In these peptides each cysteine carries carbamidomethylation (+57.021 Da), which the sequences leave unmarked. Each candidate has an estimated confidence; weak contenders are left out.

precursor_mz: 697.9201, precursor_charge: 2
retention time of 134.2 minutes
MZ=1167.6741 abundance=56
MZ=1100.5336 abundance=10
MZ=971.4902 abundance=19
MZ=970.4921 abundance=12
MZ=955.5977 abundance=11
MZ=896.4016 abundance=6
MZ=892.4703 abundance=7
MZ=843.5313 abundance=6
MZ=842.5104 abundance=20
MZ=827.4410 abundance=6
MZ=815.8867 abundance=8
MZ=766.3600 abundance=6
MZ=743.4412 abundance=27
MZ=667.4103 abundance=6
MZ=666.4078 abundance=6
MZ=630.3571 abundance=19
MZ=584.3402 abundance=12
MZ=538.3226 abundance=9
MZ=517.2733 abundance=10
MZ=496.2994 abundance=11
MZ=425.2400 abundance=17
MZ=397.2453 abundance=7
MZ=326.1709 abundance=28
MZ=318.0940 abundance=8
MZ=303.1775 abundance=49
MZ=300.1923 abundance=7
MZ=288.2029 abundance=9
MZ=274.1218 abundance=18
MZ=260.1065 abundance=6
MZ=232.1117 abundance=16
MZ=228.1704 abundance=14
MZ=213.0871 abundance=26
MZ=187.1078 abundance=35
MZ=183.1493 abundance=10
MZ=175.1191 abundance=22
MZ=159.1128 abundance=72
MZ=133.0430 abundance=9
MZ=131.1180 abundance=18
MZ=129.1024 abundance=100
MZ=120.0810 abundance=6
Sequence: KVPDIVILVDQR
How sure: 99%
Mods: none
Molecular formula: C63H111N17O18
Calculated monoisotopic mass: 1393.8293 Da
Backbone bonds with an ion: 8 of 11
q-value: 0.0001
Observed mass: 1393.826 Da
Stretches of unproven order: K1-V2, P3-D4, V9-D10
Peaks accounted for: 175.12 = y1 | 228.17 = b2 | 303.18 = y2 | 326.17 = int. PDI | 425.24 = int. VPDI | 517.27 = y4 | 538.32 = b10-NH3++ | 584.34 = y10++ | 630.36 = y5 | 743.44 = y6 | 842.51 = y7 | 955.60 = y8 | 1167.67 = y10

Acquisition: Experimental condition: organism: cyanobacterial consortium (Candidatus Phormidium alkaliphilum with heterotrophic bacteria); material: cell pellet; treatment: 13C-bicarbonate (2% 13C); setting: stirred photobioreactor, 16:8 h light:dark. The proteins had been digested by trypsin. The peptide ions were fragmented by HCD; the mass spectrometer was Q Exactive.